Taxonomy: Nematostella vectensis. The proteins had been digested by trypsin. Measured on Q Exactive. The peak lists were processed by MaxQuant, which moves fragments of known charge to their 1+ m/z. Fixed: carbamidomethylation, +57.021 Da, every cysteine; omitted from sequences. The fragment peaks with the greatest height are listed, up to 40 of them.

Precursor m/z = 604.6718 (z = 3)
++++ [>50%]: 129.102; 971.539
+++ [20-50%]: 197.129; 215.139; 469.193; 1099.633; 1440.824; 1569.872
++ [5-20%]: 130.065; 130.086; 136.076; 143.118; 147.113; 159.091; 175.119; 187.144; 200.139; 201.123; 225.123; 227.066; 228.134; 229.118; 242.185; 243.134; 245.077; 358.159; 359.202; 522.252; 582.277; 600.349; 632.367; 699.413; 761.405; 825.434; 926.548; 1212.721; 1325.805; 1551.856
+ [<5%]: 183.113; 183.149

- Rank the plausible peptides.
  ELEDLLKPLEDELKK, 99%

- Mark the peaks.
  129.102  y1-H2O
130.086  y1-NH3
147.113  y1
201.123  int(DL-CO)
215.139  a2
225.123  b2-H2O
227.066  int(ED-H2O)
229.118  int(DL)
242.185  int(LK)
243.134  b2
245.077  int(ED)
358.159  int(LED)
469.193  b4-H2O
582.277  b5-H2O
632.367  y5
761.405  y6
971.539  y8
1099.633  y9
1212.721  y10
1325.805  y11
1440.824  y12
1551.856  y13-H2O
1569.872  y13

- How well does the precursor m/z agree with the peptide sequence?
  Theoretical m/z 604.6715; mass error +0.4 ppm.

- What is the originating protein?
  Nucleoporin NSP1-like C-terminal domain-containing protein (NEMVEDRAFT_v1g233147, A7SFN3), residues 371 to 385.